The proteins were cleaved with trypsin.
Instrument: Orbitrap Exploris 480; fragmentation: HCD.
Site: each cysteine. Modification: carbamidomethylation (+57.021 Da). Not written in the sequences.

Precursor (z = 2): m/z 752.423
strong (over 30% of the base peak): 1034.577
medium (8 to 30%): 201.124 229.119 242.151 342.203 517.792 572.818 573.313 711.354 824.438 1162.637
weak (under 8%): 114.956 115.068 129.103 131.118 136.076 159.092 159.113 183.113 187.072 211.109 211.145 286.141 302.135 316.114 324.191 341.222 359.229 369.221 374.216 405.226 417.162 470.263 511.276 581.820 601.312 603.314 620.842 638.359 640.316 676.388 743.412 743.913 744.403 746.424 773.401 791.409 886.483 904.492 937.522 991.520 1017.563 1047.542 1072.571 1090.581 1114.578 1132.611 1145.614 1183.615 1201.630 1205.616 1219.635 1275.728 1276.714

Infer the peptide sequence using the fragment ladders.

Precursor at m/z 752.423 and 2+, hence neutral mass 1502.831 Da.

y ions in order from the C-terminus, measured from water plus a proton (19.018):
y? 374.216: +355.198 = an unassigned stretch
y? 511.276: +137.060 = H
y? 640.316: +129.040 = E
y? 711.354: +71.038 = A
y? 824.438: +113.084 = L/I
y? 937.522: +113.084 = L/I
y? 1034.577: +97.055 = P
y? 1162.637: +128.060 = Q
y? 1275.728: +113.091 = L/I
Difference between MH+ and the last y ion: 228.11 = perhaps D + L/I, or E + V, or M + P (order unknown)

b ladder (N-terminus first), start = proton (1.007):
b2 229.119: +228.112 = perhaps D + L/I, or E + V, or M + P (order unknown)
b3 342.203: +113.084 = L/I
b4 470.263: +128.060 = Q

Sequence with mass gaps: <228.112>LQPLLAEH<355.198>. I and L are not distinguished.

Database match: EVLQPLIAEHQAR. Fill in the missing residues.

- EV: calculated 228.111, observed 228.112
- QAR: calculated 355.197, observed 355.198
The peptide's calculated mass is 1502.821 Da.

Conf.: high, 99%
Peak labels: 201.124 is a2, 211.109 is b2-H2O, 211.145 is internal-PL, 229.119 is b2, 242.151 is internal-LQ, 324.191 is b3-H2O, 341.222 is internal-VLQ, 342.203 is b3, 374.216 is y3, 470.263 is b4, 511.276 is y4, 517.792 is y9++, 572.818 is y10-H2O++, 573.313 is y10-NH3++, 581.820 is y10++, 620.842 is b11-H2O++, 638.359 is y11++, 640.316 is y5, 711.354 is y6, 743.412 is p-H2O++, 743.913 is p-NH3++, 824.438 is y7, 937.522 is y8, 1034.577 is y9, 1145.614 is y10-NH3, 1162.637 is y10, 1275.728 is y11